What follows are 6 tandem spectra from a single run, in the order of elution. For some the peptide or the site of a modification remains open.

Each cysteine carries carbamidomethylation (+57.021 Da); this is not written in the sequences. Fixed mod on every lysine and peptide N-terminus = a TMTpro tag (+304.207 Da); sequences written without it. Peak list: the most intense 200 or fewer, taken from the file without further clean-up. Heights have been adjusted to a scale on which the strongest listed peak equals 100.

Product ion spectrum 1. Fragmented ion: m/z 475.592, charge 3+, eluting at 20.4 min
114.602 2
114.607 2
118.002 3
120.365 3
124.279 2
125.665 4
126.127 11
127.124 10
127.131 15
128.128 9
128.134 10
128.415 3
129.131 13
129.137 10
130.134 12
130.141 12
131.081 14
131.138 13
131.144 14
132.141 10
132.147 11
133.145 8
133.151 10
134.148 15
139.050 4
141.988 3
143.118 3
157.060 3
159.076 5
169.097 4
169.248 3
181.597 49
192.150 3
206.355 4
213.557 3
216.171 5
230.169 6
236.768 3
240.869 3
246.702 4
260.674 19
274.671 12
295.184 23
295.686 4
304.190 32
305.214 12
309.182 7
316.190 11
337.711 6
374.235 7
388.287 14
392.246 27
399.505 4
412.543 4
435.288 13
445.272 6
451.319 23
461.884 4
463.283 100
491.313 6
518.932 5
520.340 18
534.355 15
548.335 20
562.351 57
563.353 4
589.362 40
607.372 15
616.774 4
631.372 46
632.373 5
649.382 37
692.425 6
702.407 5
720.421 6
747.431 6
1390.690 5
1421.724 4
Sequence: SAVSASS[Phospho]K, 0.99
Share of listed intensity explained: 68% | From protein: Cytochrome b-c1 complex subunit 7 (Uqcrb, Q9D855) | Organism: Mus musculus
Explained peaks: b2 463.283, b3 562.351, b4-H2O 631.372, b4 649.382, y3-H3PO4++ 304.190, b1 392.246, y1 451.319, y2-H3PO4++ 260.674, y2-H3PO4 520.340, y3-H3PO4 607.372, a3 534.355, reporter ion 134.148, reporter ion 127.131, reporter ion 131.144, internal SA-CO 131.081, a2 435.288, reporter ion 131.138, reporter ion 129.131, tag ion 305.214, reporter ion 130.134, reporter ion 130.141, reporter ion 126.127, reporter ion 132.147, reporter ion 133.151, reporter ion 132.141, reporter ion 128.134, reporter ion 127.124, reporter ion 129.137, reporter ion 128.128, reporter ion 133.145, a5 692.425, b2-H2O 445.272, b5 720.421, b5-H2O 702.407, internal SA 159.076, b4-H2O isotope 632.373, b3 isotope 563.353

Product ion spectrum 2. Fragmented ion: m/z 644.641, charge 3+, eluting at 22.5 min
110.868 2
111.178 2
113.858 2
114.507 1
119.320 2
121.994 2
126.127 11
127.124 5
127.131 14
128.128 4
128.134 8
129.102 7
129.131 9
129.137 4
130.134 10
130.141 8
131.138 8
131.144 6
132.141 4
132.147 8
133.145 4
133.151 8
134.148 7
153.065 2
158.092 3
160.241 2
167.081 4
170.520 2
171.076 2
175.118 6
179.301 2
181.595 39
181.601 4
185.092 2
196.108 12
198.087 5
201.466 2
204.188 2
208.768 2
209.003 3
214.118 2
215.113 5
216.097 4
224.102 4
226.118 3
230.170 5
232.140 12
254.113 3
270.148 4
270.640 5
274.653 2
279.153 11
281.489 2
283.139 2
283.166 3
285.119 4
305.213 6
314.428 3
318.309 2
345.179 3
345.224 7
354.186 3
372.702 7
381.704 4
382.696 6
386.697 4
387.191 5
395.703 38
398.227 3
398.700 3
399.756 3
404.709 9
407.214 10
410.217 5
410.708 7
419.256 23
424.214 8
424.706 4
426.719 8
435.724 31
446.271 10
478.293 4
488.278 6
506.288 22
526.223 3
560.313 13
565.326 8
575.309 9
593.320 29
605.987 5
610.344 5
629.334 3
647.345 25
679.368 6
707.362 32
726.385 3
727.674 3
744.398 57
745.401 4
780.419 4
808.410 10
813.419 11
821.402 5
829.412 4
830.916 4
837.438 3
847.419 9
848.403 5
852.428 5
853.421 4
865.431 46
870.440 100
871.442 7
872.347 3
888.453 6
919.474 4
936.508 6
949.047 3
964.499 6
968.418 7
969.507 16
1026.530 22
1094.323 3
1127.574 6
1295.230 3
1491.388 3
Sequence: NSSNTGVGS[Phospho]PSNTIGR, 0.99
Share of listed intensity explained: 70% | From protein: CLIP-associating protein 1 (Clasp1, Q80TV8) | Organism: Mus musculus
Explained peaks: y9-H3PO4 870.440, y7 744.398, b6 865.431, b4 707.362, y9-H3PO4++ 435.724, b3 593.320, y6 647.345, b1 419.256, b2 506.288, y11-H3PO4 1026.530, y10-H3PO4 969.507, reporter ion 127.131, y5 560.313, y2 232.140, y8-H3PO4 813.419, reporter ion 126.127, y4 446.271, reporter ion 130.134, y8-H3PO4++ 407.214, b5 808.410, b3-H2O 575.309, reporter ion 129.131, b6-H2O 847.419, reporter ion 128.134, a3 565.326, reporter ion 131.138, reporter ion 133.151, reporter ion 130.141, reporter ion 132.147, y3 345.224, reporter ion 134.148, y9-H3PO4 isotope 871.442, y7++ 372.702, y9 968.418, y1 175.118, b2-H2O 488.278, reporter ion 131.144, a7 936.508, a4 679.368, b7 964.499, tag ion 305.213, y12-H3PO4 1127.574, b6-NH3 848.403, reporter ion 127.124, internal NT-H2O 198.087, y2-NH3 215.113, reporter ion 133.145, reporter ion 128.128, reporter ion 129.137, internal NT 216.097, a5 780.419, y7 isotope 745.401, reporter ion 132.141, a2 478.293, internal PS-H2O 167.081, y7-H2O 726.385, y6-H2O 629.334, a6 837.438, y1-NH3 158.092, internal PS 185.092, internal GVG 214.118

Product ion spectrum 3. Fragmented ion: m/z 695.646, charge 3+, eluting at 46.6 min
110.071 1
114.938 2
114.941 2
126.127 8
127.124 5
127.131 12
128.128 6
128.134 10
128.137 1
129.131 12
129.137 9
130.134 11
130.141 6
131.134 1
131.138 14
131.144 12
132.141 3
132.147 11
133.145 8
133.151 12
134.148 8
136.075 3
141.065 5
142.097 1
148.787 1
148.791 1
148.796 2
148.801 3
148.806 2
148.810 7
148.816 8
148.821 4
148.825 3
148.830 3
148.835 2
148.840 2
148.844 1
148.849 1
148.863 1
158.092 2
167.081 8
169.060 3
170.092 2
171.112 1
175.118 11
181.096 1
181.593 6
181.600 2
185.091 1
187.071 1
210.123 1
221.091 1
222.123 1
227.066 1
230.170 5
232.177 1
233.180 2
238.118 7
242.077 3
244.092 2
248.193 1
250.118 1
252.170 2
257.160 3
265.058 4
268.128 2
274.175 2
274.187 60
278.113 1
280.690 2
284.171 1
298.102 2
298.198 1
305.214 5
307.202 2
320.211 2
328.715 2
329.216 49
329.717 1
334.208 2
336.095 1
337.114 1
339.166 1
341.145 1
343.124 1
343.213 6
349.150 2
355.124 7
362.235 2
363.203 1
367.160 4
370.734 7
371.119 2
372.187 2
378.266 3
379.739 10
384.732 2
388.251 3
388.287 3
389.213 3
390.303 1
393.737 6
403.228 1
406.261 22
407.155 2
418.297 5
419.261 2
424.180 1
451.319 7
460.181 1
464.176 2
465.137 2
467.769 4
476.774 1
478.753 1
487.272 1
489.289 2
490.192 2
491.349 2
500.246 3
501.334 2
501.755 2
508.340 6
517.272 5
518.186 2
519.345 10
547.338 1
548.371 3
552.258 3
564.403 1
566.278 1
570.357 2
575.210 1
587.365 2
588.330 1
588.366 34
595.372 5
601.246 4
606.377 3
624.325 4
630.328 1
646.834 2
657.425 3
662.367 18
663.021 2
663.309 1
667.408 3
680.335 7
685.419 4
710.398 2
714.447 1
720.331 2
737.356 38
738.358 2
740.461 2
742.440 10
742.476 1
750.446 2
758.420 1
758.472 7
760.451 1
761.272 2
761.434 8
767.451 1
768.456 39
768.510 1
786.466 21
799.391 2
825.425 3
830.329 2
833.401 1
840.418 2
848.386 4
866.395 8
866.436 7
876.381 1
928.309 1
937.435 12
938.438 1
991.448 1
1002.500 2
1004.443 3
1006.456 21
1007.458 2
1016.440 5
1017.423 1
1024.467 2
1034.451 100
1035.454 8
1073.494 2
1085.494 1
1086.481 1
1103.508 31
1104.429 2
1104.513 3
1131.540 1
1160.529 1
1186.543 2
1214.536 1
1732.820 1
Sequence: TLS[Phospho]PTPS[Phospho]AEGYQDVR, 0.95
Share of listed intensity explained: 49% | From protein: Actin-binding LIM protein 1 (Ablim1, Q8K4G5) | Organism: Mus musculus
Explained peaks: y2 274.187, y6 737.356, b3-H3PO4 588.366, y10-H3PO4 1103.508, b1 406.261, b5-H3PO4 786.466, y9-H3PO4 1006.456, reporter ion 131.138, y8 937.435, reporter ion 129.131, reporter ion 133.151, reporter ion 131.144, reporter ion 127.131, reporter ion 132.147, y1 175.118, reporter ion 130.134, reporter ion 128.134, b2 519.345, reporter ion 129.137, reporter ion 134.148, reporter ion 133.145, y7 866.395, reporter ion 126.127, b5-H2O 866.436, y5 680.335, reporter ion 130.141, reporter ion 128.128, y4 517.272, tag ion 305.214, reporter ion 127.124, y7-H2O 848.386, y10++ 601.246, b4-H3PO4 685.419, internal S[Phospho]P 265.058, internal EG-H2O 169.060, y3 389.213, imm(Y) 136.075, y10-H3PO4++ 552.258, y4-NH3 500.246, reporter ion 132.141, y10-H3PO4 isotope 1104.513, y2-NH3 257.160, a1 378.266, y1-NH3 158.092, y9 1104.429, internal GYQD 464.176, b2-H2O 501.334, internal PS[Phospho]AE 465.137, y9-H3PO4 isotope 1007.458, internal GYQ 349.150, y6-NH3 720.331, y6 isotope 738.358, internal YQD 407.155, internal QD 244.092, a2 491.349, y3-NH3 372.187, y8 isotope 938.438, y5-NH3 663.309, reporter ion 128.137, reporter ion 131.134, internal PS[Phospho]A 336.095, internal EG 187.071, internal GY 221.091

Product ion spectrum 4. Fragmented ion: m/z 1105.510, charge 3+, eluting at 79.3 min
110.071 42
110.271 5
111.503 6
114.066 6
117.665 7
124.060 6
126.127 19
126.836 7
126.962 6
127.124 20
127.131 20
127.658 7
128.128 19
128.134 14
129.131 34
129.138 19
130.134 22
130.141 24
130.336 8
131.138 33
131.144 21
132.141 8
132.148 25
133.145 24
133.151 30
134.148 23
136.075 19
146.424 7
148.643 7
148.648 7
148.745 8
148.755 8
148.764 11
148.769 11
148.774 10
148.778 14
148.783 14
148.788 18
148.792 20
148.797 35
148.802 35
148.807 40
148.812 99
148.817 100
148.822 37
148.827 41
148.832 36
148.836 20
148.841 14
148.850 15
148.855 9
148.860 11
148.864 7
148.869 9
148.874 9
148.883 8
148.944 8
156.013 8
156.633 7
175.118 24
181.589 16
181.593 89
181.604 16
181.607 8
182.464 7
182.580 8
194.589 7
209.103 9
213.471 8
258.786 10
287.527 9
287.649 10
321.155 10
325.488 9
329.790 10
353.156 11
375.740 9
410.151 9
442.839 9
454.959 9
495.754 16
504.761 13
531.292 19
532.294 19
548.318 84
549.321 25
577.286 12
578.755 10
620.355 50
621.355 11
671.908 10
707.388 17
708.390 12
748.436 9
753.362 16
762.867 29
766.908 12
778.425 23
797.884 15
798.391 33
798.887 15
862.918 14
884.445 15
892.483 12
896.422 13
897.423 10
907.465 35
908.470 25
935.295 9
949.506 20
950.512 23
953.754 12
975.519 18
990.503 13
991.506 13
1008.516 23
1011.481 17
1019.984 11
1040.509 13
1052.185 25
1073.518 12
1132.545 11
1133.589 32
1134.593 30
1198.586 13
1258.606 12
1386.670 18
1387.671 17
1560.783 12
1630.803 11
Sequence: SLDSAETYSQHAQS[Phospho]LDGTM[Oxidation]GSSIPLYR, 0.90 or SLDSAETYSQHAQSLDGT[Phospho]M[Oxidation]GSSIPLYR, 0.05
These differ only in where the modification sits.
Share of listed intensity explained: 42% | From protein: Sorbin and SH3 domain-containing protein 2 (Sorbs2, Q3UTJ2) | Organism: Mus musculus
Explained peaks (first sequence): y4 548.318, b3 620.355, imm(H) 110.071, b6 907.465, reporter ion 129.131, reporter ion 131.138, y11-CH4SO 1133.589, reporter ion 133.151, y11-CH4SO isotope 1134.593, b6 isotope 908.470, reporter ion 132.148, y4 isotope 549.321, reporter ion 133.145, reporter ion 130.141, y1 175.118, reporter ion 134.148, b7 1008.516, b5 778.425, reporter ion 130.134, reporter ion 131.144, reporter ion 127.131, reporter ion 127.124, reporter ion 129.138, y4-NH3 531.292, imm(Y) 136.075, reporter ion 128.128, reporter ion 126.127, b10 1386.670, y9-CH4SO 975.519, b4 707.388, b10 isotope 1387.671, b11-H2O++ 753.362, b12++ 797.884, reporter ion 128.134, b14-H3PO4++ 896.422, b7-H2O 990.503, b7-H2O isotope 991.506, y8 892.483, b9 1258.606, b4 isotope 708.390, b3 isotope 621.355, internal SQH 353.156, y2-NH3 321.155, y6 748.436, reporter ion 132.141

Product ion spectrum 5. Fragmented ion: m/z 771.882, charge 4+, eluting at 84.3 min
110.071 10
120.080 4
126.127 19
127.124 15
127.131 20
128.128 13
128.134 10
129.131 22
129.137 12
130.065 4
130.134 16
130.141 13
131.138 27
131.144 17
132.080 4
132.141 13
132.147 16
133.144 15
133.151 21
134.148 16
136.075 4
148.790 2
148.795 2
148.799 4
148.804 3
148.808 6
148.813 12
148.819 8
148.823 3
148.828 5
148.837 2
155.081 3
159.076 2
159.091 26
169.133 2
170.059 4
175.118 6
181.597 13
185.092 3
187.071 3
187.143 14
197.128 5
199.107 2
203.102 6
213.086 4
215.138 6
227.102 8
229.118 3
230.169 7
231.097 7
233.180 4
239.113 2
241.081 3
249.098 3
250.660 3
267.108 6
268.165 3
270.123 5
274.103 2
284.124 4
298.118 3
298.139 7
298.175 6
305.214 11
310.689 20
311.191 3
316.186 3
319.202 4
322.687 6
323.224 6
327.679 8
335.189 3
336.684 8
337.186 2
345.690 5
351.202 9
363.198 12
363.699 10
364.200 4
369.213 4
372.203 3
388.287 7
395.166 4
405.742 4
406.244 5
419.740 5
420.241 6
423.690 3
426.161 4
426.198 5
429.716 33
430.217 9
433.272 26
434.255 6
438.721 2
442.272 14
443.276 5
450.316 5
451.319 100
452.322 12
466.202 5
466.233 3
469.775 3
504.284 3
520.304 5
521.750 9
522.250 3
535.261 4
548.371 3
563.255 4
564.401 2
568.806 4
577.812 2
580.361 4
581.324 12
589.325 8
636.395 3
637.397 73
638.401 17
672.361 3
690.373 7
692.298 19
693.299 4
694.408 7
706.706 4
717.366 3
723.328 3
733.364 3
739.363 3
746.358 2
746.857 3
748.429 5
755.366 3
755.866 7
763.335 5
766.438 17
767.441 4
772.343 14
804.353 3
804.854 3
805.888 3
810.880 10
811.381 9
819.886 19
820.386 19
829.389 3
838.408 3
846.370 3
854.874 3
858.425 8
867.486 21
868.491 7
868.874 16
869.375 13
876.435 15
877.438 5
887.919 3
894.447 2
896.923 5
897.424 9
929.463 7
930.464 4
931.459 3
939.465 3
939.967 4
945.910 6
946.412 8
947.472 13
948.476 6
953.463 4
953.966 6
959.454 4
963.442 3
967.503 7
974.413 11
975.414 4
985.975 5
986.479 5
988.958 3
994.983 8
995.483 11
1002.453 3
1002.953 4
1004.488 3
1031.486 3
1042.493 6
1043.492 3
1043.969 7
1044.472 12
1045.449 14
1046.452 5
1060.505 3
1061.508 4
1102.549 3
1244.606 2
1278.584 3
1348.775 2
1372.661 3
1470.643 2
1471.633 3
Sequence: QSS[Phospho]TADAPEAQHEPGITITEWK, 0.80 or QSST[Phospho]ADAPEAQHEPGITITEWK, 0.15
These differ only in where the modification sits.
From protein: Phosphorylase b kinase regulatory subunit beta (Phkb, Q7TSH2) | Organism: Mus musculus
Explained peaks (first sequence): y1 451.319, y2 637.397, reporter ion 131.138, b1 433.272, imm(W) 159.091, reporter ion 129.131, y4 867.486, reporter ion 133.151, reporter ion 127.131, y2-NH3++ 310.689, b13-H3PO4++ 819.886, reporter ion 126.127, b13-H3PO4++ isotope 820.386, internal PEAQHE 692.298, y2 isotope 638.401, reporter ion 131.144, y3 766.438, reporter ion 132.147, b13++ 868.874, reporter ion 134.148, reporter ion 130.134, reporter ion 127.124, b6-H3PO4 876.435, reporter ion 133.144, b7 1045.449, internal IT-CO 187.143, b7-H3PO4 947.472, reporter ion 130.141, b13++ isotope 869.375, reporter ion 132.141, reporter ion 128.128, reporter ion 129.137, b17-NH3++ 1044.472, y1 isotope 452.322, b6 974.413, tag ion 305.214, imm(H) 110.071, reporter ion 128.134, b15-H3PO4++ isotope 897.424, internal PE 227.102, a6 946.412, b3-H3PO4 589.325, b4-H3PO4 690.373, b17-H2O++ 1043.969, internal TE 231.097, internal APE 298.139, y4 isotope 868.491, internal IT 215.138, b7-H3PO4 isotope 948.476, internal HE 267.108, b16-H3PO4++ isotope 953.966, internal TIT-H2O 298.175, internal TE-CO 203.102, b15++ 945.910, internal PEAQ 426.198, b15-H3PO4++ 896.923, b6-H3PO4 isotope 877.438, b2 520.304, internal EAQH 466.202, b7 isotope 1046.452, internal IT-H2O 197.128, y3-H2O 748.429, y3 isotope 767.441, b6 isotope 975.414, internal PEAQH 563.255, internal PEAQHE isotope 693.299, internal TE-H2O 213.086, internal PGIT 369.213, y2++ 319.202, b16-H3PO4++ 953.463, internal DAP 284.124, b16++ isotope 1002.953, internal QHE 395.166, b11-H3PO4 1372.661, b12++ 804.353, y2-NH3++ isotope 311.191, internal AD 187.071, internal HE-H2O 249.098, b12-H3PO4++ 755.366, internal PGI 268.165, b16++ 1002.453, b12++ isotope 804.854, internal PG 155.081, internal TIT 316.186, internal PE-CO 199.107, internal AD-CO 159.076, internal HE-CO 239.113, y9 1348.775, b11 1470.643, b10-H3PO4 1244.606

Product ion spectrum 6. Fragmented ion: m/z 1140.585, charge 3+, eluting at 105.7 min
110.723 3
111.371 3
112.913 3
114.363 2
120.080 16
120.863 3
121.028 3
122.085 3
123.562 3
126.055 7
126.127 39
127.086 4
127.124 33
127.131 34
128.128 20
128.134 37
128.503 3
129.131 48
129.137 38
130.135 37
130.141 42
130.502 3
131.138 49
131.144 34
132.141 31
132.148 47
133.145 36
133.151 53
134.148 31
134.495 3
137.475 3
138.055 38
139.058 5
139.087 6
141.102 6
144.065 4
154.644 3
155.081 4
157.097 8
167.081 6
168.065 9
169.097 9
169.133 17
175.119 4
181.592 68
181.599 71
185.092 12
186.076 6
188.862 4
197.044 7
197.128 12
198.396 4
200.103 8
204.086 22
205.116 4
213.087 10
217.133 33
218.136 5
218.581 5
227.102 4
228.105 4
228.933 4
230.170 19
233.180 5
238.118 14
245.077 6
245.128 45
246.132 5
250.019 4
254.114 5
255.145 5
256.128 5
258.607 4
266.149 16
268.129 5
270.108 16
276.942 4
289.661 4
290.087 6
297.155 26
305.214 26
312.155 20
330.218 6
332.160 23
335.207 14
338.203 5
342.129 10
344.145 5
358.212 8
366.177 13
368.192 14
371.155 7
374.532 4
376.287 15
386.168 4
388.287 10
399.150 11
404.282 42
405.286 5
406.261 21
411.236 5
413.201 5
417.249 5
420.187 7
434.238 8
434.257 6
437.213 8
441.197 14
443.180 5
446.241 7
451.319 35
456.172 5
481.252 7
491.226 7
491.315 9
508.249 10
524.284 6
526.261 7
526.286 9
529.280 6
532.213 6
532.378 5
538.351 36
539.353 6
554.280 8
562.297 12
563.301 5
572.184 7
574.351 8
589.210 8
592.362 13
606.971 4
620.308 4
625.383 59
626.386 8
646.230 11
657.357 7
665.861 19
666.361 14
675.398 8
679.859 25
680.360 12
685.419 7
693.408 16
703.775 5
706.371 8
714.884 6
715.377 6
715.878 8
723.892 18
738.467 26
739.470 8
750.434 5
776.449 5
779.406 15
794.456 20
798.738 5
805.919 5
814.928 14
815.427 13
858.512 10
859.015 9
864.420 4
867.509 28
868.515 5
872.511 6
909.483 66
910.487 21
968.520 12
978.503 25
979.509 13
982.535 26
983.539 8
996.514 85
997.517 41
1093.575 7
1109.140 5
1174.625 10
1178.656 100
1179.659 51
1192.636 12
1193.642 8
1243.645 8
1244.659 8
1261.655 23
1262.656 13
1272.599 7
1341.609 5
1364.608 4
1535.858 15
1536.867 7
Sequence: VSTTTDSPVS[Phospho]PAQAASPFIPVDELSSK, 0.99
Share of listed intensity explained: 67% | From protein: P2R1A-PPP2R2A-interacting phosphatase regulator 1 (Pabir1, Q9DB52) | Organism: Mus musculus
Explained peaks: y8 1178.656, b7 996.514, b6 909.483, y3 625.383, reporter ion 133.151, y8 isotope 1179.659, reporter ion 131.138, reporter ion 129.131, reporter ion 132.148, internal PF 245.128, b1 404.282, reporter ion 130.141, b7 isotope 997.517, reporter ion 126.127, reporter ion 129.137, reporter ion 128.134, reporter ion 130.135, y2 538.351, reporter ion 133.145, y1 451.319, reporter ion 131.144, reporter ion 127.131, reporter ion 127.124, internal PF-CO 217.133, reporter ion 134.148, reporter ion 132.141, y5 867.509, y6 982.535, internal PAQ 297.155, tag ion 305.214, y4 738.467, b7-H2O 978.503, b10-H3PO4 1261.655, internal SPF 332.160, b6 isotope 910.487, internal PVD 312.155, b5 794.456, reporter ion 128.128, internal PV-CO 169.133, imm(F) 120.080, b4 693.408, y11 1535.858, a1 376.287, internal PVDE 441.197, internal ASP-H2O 238.118, internal PAQA 368.192, b3 592.362, b7-H2O isotope 979.509, b10-H3PO4 isotope 1262.656, internal SP 185.092, b9 1192.636, a7 968.520, internal PV 197.128, b9-H2O 1174.625, b2 491.315, internal PA 169.097, internal PFI 358.212, y6 isotope 983.539, internal AQ 200.103, internal PVDEL 554.280, internal SP-CO 157.097, y4 isotope 739.470, b3-H2O 574.351, b4-H2O 675.398, y3 isotope 626.386, b9 isotope 1193.642, internal PAQAAS 526.261, b8 1093.575, y11 isotope 1536.867, internal DE 245.077, internal SP-H2O 167.081, y2 isotope 539.353, internal PA-CO 141.102, y5++ 434.257, internal PVS[Phospho]PA 532.213, internal PF-CO isotope 218.136, internal PF isotope 246.132, b5-H2O 776.449, b1 isotope 405.286, y5 isotope 868.515, internal ASP 256.128, internal VDE 344.145

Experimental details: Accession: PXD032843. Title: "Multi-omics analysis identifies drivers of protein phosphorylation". organism=Mus musculus. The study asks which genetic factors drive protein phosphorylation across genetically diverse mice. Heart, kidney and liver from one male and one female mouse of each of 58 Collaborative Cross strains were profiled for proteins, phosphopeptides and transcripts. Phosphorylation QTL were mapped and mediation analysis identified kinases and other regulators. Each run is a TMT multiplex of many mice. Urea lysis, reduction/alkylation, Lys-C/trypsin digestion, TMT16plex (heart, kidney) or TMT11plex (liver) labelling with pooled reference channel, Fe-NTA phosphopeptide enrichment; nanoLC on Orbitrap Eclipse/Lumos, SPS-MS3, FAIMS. Sample conditions: strain: Collaborative Cross strains (mixed in multiplex); material: heart; treatment: fasted 6 hours; extract: Fe-NTA phosphopeptide enrichment; multiplexed samples: male and female mice of 58 Collaborative Cross strains plus pooled reference. For digestion, trypsin was used. Ions fragmented via HCD.